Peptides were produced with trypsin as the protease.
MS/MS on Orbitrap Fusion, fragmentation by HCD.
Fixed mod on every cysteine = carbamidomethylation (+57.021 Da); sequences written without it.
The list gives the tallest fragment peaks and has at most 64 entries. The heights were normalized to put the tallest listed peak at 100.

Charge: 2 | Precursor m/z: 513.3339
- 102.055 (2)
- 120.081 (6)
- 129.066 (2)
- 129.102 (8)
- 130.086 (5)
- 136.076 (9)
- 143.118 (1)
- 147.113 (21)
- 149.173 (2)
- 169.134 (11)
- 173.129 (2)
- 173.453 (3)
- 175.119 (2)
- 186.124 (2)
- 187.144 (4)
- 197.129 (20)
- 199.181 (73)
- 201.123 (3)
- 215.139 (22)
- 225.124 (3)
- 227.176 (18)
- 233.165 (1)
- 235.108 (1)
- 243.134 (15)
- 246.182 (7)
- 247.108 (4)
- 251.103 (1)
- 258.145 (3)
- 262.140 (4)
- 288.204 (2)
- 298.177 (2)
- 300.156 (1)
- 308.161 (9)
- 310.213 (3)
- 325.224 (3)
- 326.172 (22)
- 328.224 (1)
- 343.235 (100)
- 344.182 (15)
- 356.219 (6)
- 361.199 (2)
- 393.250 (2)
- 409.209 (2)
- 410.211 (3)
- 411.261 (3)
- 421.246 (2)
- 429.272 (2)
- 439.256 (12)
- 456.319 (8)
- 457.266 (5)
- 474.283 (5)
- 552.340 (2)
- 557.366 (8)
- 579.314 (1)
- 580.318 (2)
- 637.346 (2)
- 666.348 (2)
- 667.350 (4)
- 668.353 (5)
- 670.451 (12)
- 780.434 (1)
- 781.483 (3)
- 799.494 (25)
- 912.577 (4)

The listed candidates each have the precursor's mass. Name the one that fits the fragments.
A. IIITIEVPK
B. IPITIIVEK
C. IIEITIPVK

Answer: C, IIEITIPVK.

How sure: confident
Ions assigned: 343.235 [y3], 199.181 [a2], 799.494 [y7], 326.172 [internal EIT-H2O], 215.139 [internal IT], 147.113 [y1], 197.129 [internal PV], 227.176 [b2], 243.134 [internal IE], 344.182 [internal EIT], 670.451 [y6], 169.134 [internal PV-CO], 456.319 [y4], 129.102 [y1-H2O], 557.366 [y5], 246.182 [y2], 356.219 [b3], 130.086 [y1-NH3], 457.266 [internal IEIT], 912.577 [y8], 187.144 [internal IT-CO], 225.124 [internal IE-H2O], 411.261 [internal TIPV], 310.213 [internal IPV], 325.224 [y3-H2O], 781.483 [y7-H2O], 552.340 [b5-H2O], 102.055 [immonium E], 328.224 [a3]